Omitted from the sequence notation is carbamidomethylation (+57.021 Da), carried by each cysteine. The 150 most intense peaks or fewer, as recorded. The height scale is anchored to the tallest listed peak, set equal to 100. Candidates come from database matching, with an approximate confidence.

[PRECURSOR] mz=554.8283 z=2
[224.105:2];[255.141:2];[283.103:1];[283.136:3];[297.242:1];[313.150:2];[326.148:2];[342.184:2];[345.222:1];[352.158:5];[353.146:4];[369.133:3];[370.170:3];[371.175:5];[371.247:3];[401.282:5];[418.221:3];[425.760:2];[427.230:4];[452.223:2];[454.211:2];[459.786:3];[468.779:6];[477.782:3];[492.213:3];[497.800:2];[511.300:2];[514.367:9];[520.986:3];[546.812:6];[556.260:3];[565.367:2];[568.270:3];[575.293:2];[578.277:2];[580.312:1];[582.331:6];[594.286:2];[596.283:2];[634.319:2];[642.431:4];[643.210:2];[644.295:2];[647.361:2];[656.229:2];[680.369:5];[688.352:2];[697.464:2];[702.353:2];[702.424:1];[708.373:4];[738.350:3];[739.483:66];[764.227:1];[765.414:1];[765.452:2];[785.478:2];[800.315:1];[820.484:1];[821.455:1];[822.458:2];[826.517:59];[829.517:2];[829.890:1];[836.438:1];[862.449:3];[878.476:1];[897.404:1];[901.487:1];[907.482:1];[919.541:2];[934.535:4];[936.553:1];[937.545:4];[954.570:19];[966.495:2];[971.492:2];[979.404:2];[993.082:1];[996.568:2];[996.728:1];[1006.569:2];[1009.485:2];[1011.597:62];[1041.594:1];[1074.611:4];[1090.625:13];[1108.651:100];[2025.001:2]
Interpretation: no peptide assigned
Measured neutral mass: 1107.642 Da

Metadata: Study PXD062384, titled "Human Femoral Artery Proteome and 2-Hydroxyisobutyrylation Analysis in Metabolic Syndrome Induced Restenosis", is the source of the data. The biological material was derived from Homo sapiens. Digestion: trypsin. Acquired on timsTOF Pro. Charge deconvolution was applied to those fragments whose charge was readable.